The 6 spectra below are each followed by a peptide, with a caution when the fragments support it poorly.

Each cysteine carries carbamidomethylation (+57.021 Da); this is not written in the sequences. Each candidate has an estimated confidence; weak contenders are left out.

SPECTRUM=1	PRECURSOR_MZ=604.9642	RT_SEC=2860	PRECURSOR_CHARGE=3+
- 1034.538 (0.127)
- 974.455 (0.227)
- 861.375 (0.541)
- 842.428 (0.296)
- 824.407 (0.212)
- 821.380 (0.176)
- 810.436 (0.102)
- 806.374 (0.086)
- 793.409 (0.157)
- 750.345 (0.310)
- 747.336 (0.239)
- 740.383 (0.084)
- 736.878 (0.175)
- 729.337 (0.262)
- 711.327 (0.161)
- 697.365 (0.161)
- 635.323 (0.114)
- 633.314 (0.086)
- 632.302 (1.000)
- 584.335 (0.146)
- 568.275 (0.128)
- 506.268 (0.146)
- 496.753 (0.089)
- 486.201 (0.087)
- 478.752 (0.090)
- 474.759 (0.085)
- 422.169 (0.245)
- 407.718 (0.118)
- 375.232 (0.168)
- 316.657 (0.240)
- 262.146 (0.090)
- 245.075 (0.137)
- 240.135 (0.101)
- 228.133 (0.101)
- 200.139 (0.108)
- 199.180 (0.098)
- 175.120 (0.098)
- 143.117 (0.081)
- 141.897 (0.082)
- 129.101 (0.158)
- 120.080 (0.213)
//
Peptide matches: {"IKM[Oxidation]FVLDEADEMLSR": 0.99}
Modified residues: oxidation on M3
Peak annotations: immonium F (120.080), y1 (175.120), y2 (262.146), y3 (375.232), b8²⁺ (496.753), y4 (506.268), y5 (635.323), b12-NH3²⁺ (711.327), y6 (750.345), y7 (821.380)

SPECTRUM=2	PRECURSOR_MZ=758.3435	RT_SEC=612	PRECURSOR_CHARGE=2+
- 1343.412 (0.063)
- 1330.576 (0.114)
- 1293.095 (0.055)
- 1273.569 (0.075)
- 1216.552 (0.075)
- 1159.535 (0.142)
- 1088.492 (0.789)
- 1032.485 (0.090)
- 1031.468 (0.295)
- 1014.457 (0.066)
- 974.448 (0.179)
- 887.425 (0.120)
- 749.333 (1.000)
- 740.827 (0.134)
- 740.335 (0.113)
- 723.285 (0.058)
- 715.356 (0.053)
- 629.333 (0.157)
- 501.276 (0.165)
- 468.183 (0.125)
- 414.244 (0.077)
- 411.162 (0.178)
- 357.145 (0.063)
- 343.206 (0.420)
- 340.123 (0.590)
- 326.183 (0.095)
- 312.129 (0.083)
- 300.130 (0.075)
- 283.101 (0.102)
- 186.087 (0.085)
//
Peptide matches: {"QGGGGAGGSEEQSAPAR": 0.99}
Modified residues: none
Peak annotations: b2 (186.087), b4-NH3 (283.101), b4 (300.130), y3-NH3 (326.183), b5-NH3 (340.123), y3 (343.206), b5 (357.145), b6-NH3 (411.162), y4 (414.244), b7-NH3 (468.183), y5 (501.276), y6 (629.333), p-H2O²⁺ (749.333), y8 (887.425), y9 (974.448), y10-NH3 (1014.457), y10 (1031.468), y11 (1088.492), y12 (1159.535), y13 (1216.552), y14 (1273.569), y15 (1330.576)

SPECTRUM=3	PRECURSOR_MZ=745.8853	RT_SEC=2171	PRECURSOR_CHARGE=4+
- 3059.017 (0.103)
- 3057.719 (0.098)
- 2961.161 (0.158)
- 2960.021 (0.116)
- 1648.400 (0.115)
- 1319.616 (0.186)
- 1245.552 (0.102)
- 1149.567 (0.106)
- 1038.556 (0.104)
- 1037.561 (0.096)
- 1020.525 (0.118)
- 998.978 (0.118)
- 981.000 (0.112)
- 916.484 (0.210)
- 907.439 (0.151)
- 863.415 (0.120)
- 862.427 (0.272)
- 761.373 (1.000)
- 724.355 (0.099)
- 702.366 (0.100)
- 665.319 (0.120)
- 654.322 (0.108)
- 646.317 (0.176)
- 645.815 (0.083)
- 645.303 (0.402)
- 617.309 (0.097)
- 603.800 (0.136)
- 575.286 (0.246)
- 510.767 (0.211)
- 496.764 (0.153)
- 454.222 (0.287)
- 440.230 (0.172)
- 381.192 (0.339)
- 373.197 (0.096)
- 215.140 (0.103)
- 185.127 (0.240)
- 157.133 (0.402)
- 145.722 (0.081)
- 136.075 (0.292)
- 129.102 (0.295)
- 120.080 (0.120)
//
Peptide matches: {"ALADHHVYLEGTLLKPNM[Oxidation]VTPGQSSASK": 0.90}
Modified residues: oxidation on M18
Peak annotations: y1-H2O (129.102), immonium Y (136.075), a2 (157.133), b2 (185.127), internal TL (215.140), y8²⁺ (381.192), b8²⁺ (454.222), b9²⁺ (510.767), b10²⁺ (575.286), b11²⁺ (603.800), b6 (645.303), y7-H2O (646.317), b12²⁺ (654.322), y14²⁺ (724.355), y8 (761.373), y9 (862.427), b8 (907.439), y18²⁺ (916.484), y19²⁺ (981.000), b9 (1020.525), y20²⁺ (1037.561), b10 (1149.567), y13 (1319.616)

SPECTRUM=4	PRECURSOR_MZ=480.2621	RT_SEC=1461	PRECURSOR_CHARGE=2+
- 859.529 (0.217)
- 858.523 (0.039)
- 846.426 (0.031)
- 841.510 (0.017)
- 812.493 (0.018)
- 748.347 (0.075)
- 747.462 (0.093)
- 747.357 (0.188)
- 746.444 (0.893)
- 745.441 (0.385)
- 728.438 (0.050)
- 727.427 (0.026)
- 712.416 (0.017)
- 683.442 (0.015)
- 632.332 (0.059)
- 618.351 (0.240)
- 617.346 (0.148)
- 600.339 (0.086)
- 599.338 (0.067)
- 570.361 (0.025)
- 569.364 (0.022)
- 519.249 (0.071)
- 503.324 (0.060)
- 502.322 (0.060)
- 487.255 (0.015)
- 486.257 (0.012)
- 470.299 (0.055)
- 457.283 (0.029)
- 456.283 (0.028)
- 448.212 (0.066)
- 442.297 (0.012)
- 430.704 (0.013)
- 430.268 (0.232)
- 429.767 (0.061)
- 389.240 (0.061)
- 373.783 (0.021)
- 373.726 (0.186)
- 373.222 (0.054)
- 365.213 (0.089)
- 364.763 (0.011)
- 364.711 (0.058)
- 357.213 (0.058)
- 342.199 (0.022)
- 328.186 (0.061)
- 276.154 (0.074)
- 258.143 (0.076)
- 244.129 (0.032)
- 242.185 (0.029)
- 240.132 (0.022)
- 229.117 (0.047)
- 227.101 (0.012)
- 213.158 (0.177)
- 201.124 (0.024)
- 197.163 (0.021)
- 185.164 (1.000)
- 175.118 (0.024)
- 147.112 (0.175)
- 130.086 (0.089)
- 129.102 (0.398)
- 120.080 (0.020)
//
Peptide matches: {"LVDLAGSER": 0.90}
Modified residues: none
Peak annotations: y1 (175.118), a2 (185.164), b2 (213.158), b3 (328.186), y4 (448.212), y5 (519.249), y6 (632.332), y7 (747.357), y8 (846.426)

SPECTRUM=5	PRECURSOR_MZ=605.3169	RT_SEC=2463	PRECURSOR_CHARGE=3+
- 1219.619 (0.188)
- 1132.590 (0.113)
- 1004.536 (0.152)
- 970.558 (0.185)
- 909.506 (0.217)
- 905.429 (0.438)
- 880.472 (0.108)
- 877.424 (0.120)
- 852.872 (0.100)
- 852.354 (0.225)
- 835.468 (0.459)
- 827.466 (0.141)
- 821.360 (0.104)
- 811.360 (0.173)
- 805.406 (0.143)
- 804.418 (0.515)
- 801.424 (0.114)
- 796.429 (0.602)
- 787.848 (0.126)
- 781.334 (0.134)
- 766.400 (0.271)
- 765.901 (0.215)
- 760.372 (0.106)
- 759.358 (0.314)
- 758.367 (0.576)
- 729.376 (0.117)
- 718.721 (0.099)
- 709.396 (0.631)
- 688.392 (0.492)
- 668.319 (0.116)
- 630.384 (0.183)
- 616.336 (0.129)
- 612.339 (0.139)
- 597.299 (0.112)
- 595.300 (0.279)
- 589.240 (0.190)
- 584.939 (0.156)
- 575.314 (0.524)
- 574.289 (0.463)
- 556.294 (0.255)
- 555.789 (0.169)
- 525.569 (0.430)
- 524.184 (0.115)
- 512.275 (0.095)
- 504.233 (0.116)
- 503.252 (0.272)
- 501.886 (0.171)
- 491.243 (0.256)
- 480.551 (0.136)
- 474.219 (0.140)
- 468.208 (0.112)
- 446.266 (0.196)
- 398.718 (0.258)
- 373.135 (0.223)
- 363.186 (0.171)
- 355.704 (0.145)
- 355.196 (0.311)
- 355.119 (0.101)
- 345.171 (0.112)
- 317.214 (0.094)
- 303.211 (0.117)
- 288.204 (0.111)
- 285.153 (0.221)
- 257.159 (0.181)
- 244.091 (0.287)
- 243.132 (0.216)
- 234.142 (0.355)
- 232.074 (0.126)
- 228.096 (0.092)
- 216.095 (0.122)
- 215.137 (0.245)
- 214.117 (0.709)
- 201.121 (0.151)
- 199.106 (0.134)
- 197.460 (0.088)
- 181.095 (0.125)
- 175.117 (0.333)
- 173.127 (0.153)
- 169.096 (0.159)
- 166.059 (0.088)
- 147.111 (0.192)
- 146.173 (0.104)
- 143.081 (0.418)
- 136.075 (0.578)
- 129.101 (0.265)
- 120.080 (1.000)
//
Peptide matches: {"IHACLYFISPTGHGLK": 0.95}
Modified residues: only the fixed ones
Peak annotations: immonium F (120.080), y1-H2O (129.101), immonium Y (136.075), y1 (147.111), y3 (317.214), y7²⁺ (355.196), y8²⁺ (398.718), b5 (595.300), y6 (612.339), y7 (709.396), b6 (758.367), y8 (796.429), b7 (905.429), y9 (909.506), y11 (1219.619)

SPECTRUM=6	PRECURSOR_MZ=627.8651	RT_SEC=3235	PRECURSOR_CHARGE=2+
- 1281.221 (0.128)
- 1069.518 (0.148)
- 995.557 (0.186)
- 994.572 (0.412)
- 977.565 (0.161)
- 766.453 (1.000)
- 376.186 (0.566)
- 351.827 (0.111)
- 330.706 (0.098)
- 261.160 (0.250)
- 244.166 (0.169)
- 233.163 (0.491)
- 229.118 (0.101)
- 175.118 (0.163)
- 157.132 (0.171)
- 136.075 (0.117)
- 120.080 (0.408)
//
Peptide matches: {"FIDLPAVINPR": 0.80}
Peak annotations: immonium F (120.080), y1 (175.118), internal ID (229.118), a2 (233.163), b2 (261.160), b3 (376.186), y7 (766.453), y9 (994.572)

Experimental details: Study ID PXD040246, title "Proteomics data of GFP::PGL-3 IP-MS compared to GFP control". Sample organism: Caenorhabditis elegans. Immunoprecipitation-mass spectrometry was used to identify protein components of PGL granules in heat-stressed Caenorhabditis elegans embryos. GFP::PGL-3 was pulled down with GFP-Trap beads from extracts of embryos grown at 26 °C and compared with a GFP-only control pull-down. Peptides were generated by digestion with trypsin. Tandem mass spectra were obtained on Orbitrap Exploris 480 by means of HCD fragmentation.